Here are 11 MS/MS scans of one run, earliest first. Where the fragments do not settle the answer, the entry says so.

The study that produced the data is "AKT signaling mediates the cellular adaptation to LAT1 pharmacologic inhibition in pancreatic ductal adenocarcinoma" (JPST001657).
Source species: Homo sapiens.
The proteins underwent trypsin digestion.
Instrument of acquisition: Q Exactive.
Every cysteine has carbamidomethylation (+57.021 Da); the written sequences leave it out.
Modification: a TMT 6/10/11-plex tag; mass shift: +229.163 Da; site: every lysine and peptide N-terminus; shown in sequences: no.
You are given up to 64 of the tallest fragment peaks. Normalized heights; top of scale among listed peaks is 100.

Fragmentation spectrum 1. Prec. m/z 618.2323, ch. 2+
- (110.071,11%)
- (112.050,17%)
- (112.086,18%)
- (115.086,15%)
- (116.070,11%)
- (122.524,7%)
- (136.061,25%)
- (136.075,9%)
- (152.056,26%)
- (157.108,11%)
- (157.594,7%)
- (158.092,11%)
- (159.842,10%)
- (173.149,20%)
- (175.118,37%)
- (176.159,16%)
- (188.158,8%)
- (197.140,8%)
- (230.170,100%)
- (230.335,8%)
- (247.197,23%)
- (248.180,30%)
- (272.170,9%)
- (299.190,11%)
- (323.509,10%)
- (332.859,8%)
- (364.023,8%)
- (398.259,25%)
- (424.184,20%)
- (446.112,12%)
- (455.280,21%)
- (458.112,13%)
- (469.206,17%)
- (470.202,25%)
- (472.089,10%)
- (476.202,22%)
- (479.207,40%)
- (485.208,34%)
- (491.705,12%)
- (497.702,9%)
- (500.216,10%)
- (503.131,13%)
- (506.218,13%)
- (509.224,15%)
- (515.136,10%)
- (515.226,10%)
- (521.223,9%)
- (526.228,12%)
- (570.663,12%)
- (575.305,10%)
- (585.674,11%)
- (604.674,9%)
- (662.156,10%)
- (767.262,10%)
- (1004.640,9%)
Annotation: no assignments
Proposed sequence: no reliable match

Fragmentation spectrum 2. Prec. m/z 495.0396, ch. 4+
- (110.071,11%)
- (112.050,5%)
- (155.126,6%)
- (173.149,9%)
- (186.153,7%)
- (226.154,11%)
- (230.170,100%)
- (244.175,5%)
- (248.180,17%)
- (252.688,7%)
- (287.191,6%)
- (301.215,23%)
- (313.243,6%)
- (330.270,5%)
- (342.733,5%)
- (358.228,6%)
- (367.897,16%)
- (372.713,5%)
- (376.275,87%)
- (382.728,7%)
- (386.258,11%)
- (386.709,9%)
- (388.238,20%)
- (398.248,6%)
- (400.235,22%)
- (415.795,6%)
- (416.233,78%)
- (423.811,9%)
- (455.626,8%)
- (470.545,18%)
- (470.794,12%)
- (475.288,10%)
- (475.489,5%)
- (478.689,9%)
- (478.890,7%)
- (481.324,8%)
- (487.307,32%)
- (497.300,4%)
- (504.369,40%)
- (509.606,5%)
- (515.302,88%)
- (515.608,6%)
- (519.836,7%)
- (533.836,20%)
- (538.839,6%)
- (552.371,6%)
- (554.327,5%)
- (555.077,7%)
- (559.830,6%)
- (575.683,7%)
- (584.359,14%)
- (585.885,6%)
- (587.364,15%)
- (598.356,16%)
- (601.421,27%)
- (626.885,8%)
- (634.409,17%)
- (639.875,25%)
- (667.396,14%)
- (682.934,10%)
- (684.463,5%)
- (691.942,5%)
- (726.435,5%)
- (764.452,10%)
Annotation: no assignments
Proposed sequence: none found

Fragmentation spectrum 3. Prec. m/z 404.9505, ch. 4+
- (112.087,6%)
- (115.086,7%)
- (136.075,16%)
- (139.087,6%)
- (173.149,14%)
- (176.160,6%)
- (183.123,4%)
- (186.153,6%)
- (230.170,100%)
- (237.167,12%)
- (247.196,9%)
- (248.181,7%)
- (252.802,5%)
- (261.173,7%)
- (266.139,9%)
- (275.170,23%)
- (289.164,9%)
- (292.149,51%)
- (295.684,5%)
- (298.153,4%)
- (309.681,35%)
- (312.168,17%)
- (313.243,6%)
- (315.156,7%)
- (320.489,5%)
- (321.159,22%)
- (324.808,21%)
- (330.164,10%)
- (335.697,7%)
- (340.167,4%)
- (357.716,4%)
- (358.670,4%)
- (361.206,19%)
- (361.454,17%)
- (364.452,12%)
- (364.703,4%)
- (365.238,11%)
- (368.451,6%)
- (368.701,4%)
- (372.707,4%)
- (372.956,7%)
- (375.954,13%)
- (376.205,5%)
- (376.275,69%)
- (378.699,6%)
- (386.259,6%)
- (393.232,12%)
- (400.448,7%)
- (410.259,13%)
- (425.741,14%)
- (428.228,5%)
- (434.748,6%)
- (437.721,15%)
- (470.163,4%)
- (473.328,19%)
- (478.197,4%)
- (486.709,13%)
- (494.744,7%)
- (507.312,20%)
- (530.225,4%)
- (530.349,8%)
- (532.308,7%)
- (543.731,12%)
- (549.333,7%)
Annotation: no assignments
Proposed sequence: unidentified

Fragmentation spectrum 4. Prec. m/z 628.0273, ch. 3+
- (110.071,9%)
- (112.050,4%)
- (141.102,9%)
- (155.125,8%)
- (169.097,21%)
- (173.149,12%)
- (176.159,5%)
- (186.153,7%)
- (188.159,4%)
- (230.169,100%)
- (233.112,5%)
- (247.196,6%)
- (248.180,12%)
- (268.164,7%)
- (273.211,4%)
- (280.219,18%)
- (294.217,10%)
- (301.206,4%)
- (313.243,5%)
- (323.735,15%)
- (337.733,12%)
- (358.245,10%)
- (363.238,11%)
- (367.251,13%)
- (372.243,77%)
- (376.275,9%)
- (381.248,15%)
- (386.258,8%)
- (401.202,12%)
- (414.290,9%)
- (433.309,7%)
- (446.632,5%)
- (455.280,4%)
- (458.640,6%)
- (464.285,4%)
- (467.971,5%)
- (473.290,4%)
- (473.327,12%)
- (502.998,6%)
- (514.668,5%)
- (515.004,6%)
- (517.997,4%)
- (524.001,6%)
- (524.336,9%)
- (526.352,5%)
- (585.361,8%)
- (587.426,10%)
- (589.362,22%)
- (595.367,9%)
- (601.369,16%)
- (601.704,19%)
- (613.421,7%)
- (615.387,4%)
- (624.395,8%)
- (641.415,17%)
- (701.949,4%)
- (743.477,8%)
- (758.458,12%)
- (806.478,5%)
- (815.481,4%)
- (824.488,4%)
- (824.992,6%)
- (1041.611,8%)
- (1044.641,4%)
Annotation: no assignments
Proposed sequence: unassigned

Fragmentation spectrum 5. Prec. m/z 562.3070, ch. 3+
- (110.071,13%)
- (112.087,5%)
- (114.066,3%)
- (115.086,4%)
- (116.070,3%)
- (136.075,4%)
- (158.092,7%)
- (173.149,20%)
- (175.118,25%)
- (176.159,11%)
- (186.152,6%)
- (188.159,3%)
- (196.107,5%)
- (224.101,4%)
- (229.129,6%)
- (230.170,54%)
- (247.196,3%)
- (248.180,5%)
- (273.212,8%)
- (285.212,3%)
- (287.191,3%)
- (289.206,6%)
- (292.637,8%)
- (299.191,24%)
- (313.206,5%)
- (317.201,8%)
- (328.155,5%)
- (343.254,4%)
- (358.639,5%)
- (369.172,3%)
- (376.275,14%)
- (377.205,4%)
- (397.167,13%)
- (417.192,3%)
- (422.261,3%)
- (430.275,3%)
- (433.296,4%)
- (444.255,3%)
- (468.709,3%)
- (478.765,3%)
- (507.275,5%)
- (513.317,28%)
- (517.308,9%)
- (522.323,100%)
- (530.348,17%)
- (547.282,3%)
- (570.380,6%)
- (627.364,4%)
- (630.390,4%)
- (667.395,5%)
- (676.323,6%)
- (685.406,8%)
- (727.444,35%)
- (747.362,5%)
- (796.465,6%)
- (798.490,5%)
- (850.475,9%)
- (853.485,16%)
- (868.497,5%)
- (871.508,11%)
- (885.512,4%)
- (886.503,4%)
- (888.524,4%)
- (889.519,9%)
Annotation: no assignments
Proposed sequence: unidentified

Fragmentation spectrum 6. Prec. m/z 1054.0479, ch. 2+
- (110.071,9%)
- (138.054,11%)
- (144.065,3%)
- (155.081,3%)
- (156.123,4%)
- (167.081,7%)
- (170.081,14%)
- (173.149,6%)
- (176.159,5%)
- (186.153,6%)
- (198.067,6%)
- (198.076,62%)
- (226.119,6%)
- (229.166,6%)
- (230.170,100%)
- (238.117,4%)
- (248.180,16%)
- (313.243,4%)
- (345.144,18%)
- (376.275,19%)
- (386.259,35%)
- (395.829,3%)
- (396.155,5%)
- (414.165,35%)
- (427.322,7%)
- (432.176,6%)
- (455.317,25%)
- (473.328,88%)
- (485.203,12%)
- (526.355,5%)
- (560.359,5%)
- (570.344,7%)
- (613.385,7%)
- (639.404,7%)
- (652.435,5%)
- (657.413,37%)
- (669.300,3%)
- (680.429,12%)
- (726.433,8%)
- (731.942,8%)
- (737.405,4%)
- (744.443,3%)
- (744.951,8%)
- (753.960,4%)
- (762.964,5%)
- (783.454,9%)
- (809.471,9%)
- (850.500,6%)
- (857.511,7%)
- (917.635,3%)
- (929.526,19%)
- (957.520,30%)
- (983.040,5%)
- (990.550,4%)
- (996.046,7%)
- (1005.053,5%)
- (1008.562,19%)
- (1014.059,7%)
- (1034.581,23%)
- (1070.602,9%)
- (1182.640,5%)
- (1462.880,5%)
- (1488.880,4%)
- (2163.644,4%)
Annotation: no assignments
Proposed sequence: no confident match

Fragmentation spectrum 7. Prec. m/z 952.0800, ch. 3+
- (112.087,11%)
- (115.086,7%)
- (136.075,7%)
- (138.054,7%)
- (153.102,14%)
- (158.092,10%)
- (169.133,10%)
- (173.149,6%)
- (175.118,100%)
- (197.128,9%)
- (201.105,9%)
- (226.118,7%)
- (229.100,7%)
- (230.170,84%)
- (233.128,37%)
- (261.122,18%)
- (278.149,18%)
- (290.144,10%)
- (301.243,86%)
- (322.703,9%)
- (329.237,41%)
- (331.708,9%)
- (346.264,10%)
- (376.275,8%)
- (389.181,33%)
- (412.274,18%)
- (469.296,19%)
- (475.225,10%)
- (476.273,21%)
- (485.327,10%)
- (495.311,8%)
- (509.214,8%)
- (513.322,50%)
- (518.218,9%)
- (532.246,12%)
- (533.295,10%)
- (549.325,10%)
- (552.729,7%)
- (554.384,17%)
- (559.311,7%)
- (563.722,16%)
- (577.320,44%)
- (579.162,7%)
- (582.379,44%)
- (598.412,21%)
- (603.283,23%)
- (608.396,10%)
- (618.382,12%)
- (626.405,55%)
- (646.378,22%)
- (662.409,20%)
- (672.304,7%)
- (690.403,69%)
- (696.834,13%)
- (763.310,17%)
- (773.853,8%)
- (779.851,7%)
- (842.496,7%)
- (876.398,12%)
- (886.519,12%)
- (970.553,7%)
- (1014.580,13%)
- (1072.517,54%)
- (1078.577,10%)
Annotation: no assignments
Proposed sequence: unidentified

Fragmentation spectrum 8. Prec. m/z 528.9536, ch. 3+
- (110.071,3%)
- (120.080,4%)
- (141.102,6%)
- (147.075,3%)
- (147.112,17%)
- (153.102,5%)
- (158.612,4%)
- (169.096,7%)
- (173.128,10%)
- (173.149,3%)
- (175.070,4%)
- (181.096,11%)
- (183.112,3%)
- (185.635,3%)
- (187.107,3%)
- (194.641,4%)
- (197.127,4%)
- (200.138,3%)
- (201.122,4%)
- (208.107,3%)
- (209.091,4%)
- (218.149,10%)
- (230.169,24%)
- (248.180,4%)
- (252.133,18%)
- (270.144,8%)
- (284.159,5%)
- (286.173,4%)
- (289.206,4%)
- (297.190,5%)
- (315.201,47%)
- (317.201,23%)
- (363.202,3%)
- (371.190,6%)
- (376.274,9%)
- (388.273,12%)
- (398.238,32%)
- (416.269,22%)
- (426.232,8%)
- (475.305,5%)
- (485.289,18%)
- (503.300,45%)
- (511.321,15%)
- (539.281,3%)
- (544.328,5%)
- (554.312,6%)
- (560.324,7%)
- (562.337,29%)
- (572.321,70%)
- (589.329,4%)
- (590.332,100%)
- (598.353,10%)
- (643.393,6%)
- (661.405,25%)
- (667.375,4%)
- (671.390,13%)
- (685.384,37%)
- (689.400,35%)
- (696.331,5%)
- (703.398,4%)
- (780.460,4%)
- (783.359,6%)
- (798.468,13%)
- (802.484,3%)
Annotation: no assignments
Proposed sequence: no confident match

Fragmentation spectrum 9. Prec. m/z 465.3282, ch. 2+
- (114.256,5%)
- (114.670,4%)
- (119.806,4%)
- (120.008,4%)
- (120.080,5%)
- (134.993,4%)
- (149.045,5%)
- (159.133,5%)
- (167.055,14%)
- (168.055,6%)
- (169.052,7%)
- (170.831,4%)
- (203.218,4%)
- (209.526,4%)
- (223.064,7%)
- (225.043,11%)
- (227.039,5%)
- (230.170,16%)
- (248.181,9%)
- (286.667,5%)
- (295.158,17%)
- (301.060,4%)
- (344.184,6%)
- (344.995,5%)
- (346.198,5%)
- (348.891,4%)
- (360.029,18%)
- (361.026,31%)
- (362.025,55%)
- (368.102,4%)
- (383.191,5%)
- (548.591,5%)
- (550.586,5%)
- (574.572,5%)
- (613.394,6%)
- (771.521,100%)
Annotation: no assignments
Proposed sequence: unassigned

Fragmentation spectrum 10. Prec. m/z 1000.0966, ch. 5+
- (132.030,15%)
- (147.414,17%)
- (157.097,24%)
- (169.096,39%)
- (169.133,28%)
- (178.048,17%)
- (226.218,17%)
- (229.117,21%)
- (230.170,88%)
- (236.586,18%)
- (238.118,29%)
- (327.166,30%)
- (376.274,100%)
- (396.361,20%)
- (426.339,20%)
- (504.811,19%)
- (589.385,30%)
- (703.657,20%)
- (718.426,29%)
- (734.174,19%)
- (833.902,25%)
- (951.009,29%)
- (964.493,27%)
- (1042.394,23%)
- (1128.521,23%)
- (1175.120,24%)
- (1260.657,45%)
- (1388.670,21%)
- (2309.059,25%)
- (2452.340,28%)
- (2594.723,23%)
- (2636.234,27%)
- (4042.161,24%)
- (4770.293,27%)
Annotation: no assignments
Proposed sequence: unidentified

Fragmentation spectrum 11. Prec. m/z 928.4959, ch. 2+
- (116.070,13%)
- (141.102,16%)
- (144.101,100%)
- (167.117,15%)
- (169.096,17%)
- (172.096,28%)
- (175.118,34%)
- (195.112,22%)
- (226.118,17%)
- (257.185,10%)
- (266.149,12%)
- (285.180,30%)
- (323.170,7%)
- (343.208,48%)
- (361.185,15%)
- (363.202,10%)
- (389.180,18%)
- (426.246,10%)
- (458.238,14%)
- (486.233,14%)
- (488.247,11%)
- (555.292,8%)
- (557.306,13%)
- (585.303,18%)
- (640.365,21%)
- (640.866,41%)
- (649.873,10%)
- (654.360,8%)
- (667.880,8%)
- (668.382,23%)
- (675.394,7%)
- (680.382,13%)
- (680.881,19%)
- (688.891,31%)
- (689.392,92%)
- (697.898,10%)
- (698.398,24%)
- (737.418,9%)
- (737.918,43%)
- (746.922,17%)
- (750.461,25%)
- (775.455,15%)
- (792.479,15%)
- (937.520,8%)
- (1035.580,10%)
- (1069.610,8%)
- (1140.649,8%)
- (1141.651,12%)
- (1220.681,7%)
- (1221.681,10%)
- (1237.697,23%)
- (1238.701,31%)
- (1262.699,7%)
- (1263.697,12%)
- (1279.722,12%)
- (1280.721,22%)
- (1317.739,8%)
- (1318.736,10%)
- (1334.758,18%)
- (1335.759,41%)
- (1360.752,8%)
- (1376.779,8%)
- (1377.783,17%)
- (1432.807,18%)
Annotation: no assignments
Proposed sequence: no peptide assigned